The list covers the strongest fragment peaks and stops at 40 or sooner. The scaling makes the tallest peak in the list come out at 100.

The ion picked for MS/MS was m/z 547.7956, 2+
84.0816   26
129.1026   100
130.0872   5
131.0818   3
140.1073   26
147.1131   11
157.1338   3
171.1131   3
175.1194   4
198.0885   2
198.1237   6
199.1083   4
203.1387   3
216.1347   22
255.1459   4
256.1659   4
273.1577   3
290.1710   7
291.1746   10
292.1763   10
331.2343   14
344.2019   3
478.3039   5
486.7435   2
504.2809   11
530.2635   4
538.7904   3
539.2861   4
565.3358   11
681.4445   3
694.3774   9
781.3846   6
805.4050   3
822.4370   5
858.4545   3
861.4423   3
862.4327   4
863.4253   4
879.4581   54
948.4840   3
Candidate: SKGQESFK(+56.03)K
Match confidence: fairly confident
Other candidates: none
Modified residues: propionylation on K8
Formula: C48H79N13O16
Calculated mass: 1093.5768 Da
Intensity explained: 77%
Backbone bonds with an ion: 8 of 8
From protein: Nucleophosmin (NPM1, P06748)
Location: 222-230
Organism: Homo sapiens
Measured neutral mass: 1093.577 Da
Order not shown by the fragments: none
Marked peaks:
84.0816   26 immonium K-NH3
129.1026   100 y1-H2O
130.0872   5 y1-NH3
131.0818   3 ?
140.1073   26 ?
147.1131   11 y1
157.1338   3 ?
171.1131   3 ?
175.1194   4 ?
198.0885   2 ?
198.1237   6 b2-H2O
199.1083   4 b2-NH3
203.1387   3 ?
216.1347   22 b2
255.1459   4 b3-H2O
256.1659   4 ?
273.1577   3 b3
290.1710   7 ?
291.1746   10 ?
292.1763   10 ?
331.2343   14 y2
344.2019   3 ?
478.3039   5 y3
486.7435   2 ?
504.2809   11 y8++
530.2635   4 b5
538.7904   3 precursor-H2O++
539.2861   4 precursor-NH3++
565.3358   11 y4
681.4445   3 ?
694.3774   9 y5
781.3846   6 ?
805.4050   3 y6-NH3
822.4370   5 y6
858.4545   3 ?
861.4423   3 y7-H2O
862.4327   4 y7-NH3
863.4253   4 ?
879.4581   54 y7
948.4840   3 b8

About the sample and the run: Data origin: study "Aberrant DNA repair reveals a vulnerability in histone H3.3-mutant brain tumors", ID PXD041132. The biological source of the sample is Homo sapiens. The proteins had been digested by trypsin. Precursors were fragmented using HCD; instrument: Q Exactive HF.